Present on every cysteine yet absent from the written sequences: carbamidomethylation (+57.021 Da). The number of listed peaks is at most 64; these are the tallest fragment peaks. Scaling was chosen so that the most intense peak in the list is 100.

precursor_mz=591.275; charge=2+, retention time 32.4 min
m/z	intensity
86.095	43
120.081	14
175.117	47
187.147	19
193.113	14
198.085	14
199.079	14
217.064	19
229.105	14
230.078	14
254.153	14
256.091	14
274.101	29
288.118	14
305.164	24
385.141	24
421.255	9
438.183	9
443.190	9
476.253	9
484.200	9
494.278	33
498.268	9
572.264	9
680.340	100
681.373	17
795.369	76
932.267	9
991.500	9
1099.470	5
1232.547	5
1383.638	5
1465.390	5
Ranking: {"GDTLDGETAFR": "high, 99%"}
PTMs: none
Matched intensity: 64%
Backbone bonds with an ion: 5 of 10
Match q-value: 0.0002
Neutral mass: 1180.535 Da
Residues whose order the peaks leave open: G1-T3, G6-E7, T8-F10
Ions assigned: 680.340 [y6], 795.369 [y7], 175.117 [y1], 86.095 [L/I immonium], 494.278 [y4], 274.101 [b3], 305.164 [y2-NH3], 120.081 [F immonium], 256.091 [b3-H2O], 288.118 [int(GET)], 476.253 [y4-H2O], 484.200 [b5-H2O], 991.500 [y9-H2O]

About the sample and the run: Phosphoproteomic-style LC-MS/MS runs of what is probably Klebsiella pneumoniae, with peptides enriched by hydroxy acid-modified metal oxide chromatography (HAMMOC). Runs include enriched samples, a precipitate fraction and a magA-labelled sample set, each in duplicate. Digestion was done with trypsin.